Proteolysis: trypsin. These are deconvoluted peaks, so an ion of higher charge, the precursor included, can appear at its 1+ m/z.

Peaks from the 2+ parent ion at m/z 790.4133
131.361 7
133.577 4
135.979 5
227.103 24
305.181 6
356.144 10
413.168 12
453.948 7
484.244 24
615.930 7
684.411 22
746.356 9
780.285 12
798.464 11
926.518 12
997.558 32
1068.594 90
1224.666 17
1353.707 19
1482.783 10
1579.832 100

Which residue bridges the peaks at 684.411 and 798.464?
The spacing of 114.053 matches asparagine (N), whose residue mass is 114.043.

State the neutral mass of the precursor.
Evaluating 2 × (m/z − 1.00728) gives 1578.812 Da.

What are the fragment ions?
684.411 (y6); 798.464 (y7); 926.518 (y8); 997.558 (y9); 1068.594 (y10); 1224.666 (y12); 1353.707 (y13); 1482.783 (y14); 227.103 (b2); 356.144 (b3); 413.168 (b4); 1579.832 (precursor)

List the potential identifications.
1) PEEGVAAQNPQGVRK - near certain

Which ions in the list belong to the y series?
y6, y7, y8, y9, y10, y12, y13 and y14.

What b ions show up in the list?
b2, b3 and b4.

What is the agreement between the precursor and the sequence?
Calculated m/z 790.4130 implies an error of +0.4 ppm.

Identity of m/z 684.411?
Assignment for m/z 684.411: y6, i.e. the last 6 residues (PQGVRK), charge 1+.